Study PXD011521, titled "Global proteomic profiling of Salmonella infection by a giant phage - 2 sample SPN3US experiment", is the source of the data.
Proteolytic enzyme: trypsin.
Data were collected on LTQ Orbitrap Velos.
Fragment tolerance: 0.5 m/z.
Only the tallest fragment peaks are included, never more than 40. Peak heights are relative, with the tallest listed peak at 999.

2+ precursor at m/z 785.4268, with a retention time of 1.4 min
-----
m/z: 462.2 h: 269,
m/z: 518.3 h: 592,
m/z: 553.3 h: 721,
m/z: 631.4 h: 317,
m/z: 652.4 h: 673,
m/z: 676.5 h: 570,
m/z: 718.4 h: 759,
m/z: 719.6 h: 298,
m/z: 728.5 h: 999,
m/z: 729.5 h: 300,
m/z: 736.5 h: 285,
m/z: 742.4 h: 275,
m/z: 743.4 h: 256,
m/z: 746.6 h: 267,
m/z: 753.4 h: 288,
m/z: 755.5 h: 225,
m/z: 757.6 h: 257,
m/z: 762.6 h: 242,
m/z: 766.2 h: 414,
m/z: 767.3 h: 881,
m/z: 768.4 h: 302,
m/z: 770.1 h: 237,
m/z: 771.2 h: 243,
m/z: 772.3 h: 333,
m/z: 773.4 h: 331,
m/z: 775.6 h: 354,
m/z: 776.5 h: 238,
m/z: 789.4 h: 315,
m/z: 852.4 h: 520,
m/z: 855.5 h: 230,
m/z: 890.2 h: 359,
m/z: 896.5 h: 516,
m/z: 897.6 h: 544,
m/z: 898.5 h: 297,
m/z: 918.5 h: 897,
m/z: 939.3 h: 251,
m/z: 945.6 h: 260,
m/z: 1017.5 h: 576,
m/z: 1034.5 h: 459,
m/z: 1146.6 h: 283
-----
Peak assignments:
y8+	918.5
y6+	718.4
b5+	553.3
b6+	652.4
y4+	518.3
y9+	1017.5
b8+	852.4
y5+	631.4
y7+	789.4
y6+ isotope	719.6
a7+	753.4
y10+	1146.6
Suggested sequence: (+26)-LGVQEVEASIETLR (prob. 80%)
Observed mass: 1568.839 Da